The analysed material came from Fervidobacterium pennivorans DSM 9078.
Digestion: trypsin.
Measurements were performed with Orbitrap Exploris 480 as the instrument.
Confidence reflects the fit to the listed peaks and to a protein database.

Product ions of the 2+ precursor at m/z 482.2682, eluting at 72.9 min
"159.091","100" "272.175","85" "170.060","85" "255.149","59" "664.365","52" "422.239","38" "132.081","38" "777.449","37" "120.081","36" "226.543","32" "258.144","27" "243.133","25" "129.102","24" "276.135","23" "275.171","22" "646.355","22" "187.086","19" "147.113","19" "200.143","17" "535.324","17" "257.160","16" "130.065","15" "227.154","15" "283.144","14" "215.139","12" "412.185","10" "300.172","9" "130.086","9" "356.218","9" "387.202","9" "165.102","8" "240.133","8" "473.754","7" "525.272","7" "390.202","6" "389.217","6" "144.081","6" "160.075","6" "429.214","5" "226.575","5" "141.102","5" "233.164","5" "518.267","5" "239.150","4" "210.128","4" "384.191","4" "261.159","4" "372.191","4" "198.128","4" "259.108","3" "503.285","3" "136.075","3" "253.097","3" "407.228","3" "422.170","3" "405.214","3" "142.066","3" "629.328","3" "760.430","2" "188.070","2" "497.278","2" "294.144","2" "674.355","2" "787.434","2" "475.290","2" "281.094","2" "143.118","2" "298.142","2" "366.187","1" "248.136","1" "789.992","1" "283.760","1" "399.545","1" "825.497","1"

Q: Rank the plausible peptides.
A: WIEIFQK, probability 99%

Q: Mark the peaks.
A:
* 120.081 = imm. F
* 129.102 = y1-18
* 130.086 = y1-17
* 147.113 = y1
* 159.091 = imm. W
* 215.139 = internal-IE-28
* 233.164 = internal-IF-28
* 243.133 = internal-IE
* 257.160 = y2-18
* 258.144 = y2-17
* 261.159 = internal-IF
* 272.175 = a2
* 275.171 = y2
* 276.135 = internal-FQ
* 300.172 = b2
* 356.218 = internal-IEI
* 372.191 = internal-EIF-18
* 389.217 = internal-IFQ
* 390.202 = internal-EIF
* 405.214 = y3-17
* 422.239 = y3
* 429.214 = b3
* 473.754 = p-17^2
* 503.285 = internal-IEIF
* 535.324 = y4
* 646.355 = y5-18
* 664.365 = y5
* 760.430 = y6-17
* 777.449 = y6

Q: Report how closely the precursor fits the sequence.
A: m/z (calc) = 482.2686; error = -0.7 ppm.

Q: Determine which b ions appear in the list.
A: b2 and b3.

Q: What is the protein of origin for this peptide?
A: Fe-S oxidoreductase (Ferpe_0414, H9UAL1), residues 66 to 72.